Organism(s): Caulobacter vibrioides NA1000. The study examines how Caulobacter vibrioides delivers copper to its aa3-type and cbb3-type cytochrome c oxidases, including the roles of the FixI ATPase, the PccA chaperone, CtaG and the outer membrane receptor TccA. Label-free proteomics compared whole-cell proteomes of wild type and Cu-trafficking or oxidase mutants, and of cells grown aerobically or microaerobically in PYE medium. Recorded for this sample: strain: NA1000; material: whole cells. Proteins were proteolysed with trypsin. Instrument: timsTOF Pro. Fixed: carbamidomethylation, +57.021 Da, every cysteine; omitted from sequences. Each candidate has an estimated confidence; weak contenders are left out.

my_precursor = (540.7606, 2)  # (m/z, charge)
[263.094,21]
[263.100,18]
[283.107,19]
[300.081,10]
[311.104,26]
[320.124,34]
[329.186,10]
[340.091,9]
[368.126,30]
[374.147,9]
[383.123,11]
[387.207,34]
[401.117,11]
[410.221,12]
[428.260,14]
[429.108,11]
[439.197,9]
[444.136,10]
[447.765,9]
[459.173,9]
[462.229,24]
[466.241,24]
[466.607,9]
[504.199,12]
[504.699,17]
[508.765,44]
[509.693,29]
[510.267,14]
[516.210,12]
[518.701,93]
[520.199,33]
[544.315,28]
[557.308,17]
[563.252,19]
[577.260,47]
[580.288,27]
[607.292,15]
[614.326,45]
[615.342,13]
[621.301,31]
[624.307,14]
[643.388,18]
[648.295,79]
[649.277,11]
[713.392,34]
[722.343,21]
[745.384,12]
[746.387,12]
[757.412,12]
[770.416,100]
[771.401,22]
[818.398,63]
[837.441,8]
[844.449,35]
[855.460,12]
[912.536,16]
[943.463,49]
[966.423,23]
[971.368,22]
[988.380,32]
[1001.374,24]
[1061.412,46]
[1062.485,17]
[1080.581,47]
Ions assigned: 283.11 [a2], 311.10 [b2], 368.13 [b3], 428.26 [y4], 557.31 [y5], 614.33 [y6], 713.39 [y7], 770.42 [y8]
Leading candidate: M[+15.9949]YGVGEVGPR
Assignment confidence: very high, 99%
Precursor mass error: -0.3 ppm; Intensity explained: 18%; Protein match: Methionine aminopeptidase (map, A0A0H3C9X3); Protein positions: 125-134; Neutral mass: 1079.507 Da; Order taken from the database: M1-Y2, V7-R10